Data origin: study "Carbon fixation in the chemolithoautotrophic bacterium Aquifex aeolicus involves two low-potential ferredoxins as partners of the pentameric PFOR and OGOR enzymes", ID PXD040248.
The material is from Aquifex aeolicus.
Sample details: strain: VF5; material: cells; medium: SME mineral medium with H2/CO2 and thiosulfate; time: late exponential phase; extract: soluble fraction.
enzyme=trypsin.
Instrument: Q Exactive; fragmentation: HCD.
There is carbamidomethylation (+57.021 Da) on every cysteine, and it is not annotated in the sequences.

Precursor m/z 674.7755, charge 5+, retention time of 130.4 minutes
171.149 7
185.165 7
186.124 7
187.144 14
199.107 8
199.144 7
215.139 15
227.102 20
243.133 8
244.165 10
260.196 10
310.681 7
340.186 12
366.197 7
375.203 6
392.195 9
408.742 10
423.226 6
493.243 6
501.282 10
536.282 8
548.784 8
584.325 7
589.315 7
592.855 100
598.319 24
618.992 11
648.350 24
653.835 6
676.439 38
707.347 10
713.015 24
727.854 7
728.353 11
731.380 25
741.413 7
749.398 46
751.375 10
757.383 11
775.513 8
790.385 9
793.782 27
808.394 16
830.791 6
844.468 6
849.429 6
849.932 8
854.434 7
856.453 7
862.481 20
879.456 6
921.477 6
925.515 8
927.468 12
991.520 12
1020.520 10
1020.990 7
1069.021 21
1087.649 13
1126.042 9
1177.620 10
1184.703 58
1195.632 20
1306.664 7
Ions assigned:
260.196 → y_2 +IK
676.439 → y_6
775.513 → y_7 +V
1087.649 → y_10 +PNT
1184.703 → y_11 +P
592.855 → y_11++
793.782 → y_22+++
501.282 → b_5
648.350 → b_6 +F
749.398 → b_7 +T
375.203 → b_7++
862.481 → b_8 +I
991.520 → b_9 +E
731.380 → b_7-H2O
366.197 → b_7-H2O++
844.468 → b_8-H2O
536.282 → b_10-NH3++
186.124 → internal GK
187.144 → internal TI-CO
199.107 → internal EP-CO
215.139 → internal TI
227.102 → internal EP
243.133 → internal IE
340.186 → internal IEP
392.195 → internal PFF
493.243 → internal PFFT
Assignment: AGKPFFTIEPEIVDKDGNKVPPNTVGFLVIK (90%)
Modifications: none | Explained intensity: 58% | From protein: Propionate--CoA ligase (acs, O67872) | Observed mass: 3368.841 Da | Stretches of unproven order: A1-F5, P10-V20, P22-T24, G26-V29, I30-K31